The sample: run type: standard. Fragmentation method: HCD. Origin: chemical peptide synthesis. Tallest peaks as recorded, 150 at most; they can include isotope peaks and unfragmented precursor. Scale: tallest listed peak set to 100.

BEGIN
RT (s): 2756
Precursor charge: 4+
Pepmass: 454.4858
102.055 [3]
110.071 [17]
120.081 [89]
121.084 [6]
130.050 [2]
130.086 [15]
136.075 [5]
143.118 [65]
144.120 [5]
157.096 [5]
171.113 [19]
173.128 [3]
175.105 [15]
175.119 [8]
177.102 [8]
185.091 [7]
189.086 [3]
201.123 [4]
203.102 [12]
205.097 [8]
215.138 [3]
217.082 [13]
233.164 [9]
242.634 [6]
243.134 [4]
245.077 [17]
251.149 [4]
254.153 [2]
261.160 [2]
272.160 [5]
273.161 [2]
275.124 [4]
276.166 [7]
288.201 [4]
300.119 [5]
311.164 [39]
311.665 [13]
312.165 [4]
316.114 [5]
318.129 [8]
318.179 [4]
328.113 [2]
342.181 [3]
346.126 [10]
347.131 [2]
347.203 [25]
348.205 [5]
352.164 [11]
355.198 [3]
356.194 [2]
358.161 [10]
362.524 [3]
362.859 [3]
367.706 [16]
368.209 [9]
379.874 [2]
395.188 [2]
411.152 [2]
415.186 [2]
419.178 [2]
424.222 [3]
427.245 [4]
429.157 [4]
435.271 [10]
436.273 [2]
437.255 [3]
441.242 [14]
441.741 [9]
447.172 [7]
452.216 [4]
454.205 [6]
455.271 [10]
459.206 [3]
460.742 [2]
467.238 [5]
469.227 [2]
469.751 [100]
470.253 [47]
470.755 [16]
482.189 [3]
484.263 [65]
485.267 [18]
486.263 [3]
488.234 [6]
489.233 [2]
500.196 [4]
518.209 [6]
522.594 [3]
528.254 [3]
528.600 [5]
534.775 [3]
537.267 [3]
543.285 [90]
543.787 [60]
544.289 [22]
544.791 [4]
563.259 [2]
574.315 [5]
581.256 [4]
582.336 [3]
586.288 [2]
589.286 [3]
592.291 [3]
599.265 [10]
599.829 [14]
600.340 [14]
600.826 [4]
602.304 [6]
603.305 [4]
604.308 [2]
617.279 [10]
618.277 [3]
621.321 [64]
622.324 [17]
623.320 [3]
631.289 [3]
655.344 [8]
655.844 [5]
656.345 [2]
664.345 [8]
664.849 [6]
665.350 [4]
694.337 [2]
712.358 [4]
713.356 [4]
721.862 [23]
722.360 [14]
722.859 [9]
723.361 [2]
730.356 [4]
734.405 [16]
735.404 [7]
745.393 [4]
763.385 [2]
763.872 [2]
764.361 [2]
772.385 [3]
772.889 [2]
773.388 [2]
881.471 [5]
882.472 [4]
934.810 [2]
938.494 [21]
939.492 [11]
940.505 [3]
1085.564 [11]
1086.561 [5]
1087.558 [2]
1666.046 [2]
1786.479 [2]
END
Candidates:
* AVTTDELFGFIHHATR (very strong, 99%)
Modifications: none
Formula: C82H123N23O24
Theoretical neutral mass: 1813.9111 Da
Mass error: +1.6 ppm
Measured neutral mass: 1813.914 Da
Order not shown by the fragments: A1-V2
Assignments:
ion	m/z
y1	175.12
y2	276.17
y3	347.20
y4	484.26
y4(2+)	242.63
y5	621.32
y5(2+)	311.16
y6	734.41
y6(2+)	367.71
y7	881.47
y7(2+)	441.24
y8	938.49
y8(2+)	469.75
y9	1085.56
y9(2+)	543.29
y9(3+)	362.52
y10(2+)	599.83
y11(2+)	664.35
y12(2+)	721.86
y13(2+)	772.39
b2	171.11
b3	272.16
b5	488.23
b6	617.28
b7	730.36
y4-NH3	467.24
y8-H2O(2+)	460.74
y9-NH3(2+)	534.78
y11-H2O(2+)	655.34
y13-H2O(2+)	763.39
y13-NH3(2+)	763.87
b3-H2O	254.15
b4-H2O	355.20
b6-H2O	599.27
b7-H2O	712.36
a2	143.12
a6	589.29
int(VT-CO)	173.13
int(FG-CO)	177.10
int(TT-H2O)	185.09
int(TD-CO)	189.09
int(VT)	201.12
int(TT)	203.10
int(FG)	205.10
int(EL-CO)	215.14
int(TD)	217.08
int(LF-CO)	233.16
int(EL)	243.13
int(DE)	245.08
int(IH)	251.15
int(LF)	261.16
int(HH)	275.12
int(TTD-H2O)	300.12
int(TTD)	318.13
int(LFG)	318.18
int(TDE-H2O)	328.11
int(TDE)	346.13
int(FGF)	352.16
int(DEL)	358.16
int(TTDE)	447.17
int(TDEL)	459.21
immonium E	102.06
immonium H	110.07
immonium F	120.08
immonium F M+1	121.08
a2 M+1	144.12
b3 M+1	273.16
y5(2+) M+1	311.67
y5(2+) M+2	312.17
int(TDE) M+1	347.13
y3 M+1	348.21
y9(3+) M+1	362.86
y6(2+) M+1	368.21
y7(2+) M+1	441.74
y8(2+) M+1	470.25
y8(2+) M+2	470.76
y4 M+1	485.27
b5 M+1	489.23
y9(2+) M+1	543.79
y9(2+) M+2	544.29
y9(2+) M+3	544.79
b6 M+1	618.28
y5 M+1	622.32
y11-H2O(2+) M+1	655.84
y11-H2O(2+) M+2	656.35
y11(2+) M+1	664.85
y11(2+) M+2	665.35
b7-H2O M+1	713.36
y12(2+) M+1	722.36
y12(2+) M+2	722.86
y12(2+) M+3	723.36
y6 M+1	735.40
y13(2+) M+1	772.89
y13(2+) M+2	773.39
y7 M+1	882.47
y8 M+1	939.49
y9 M+1	1086.56
y9 M+2	1087.56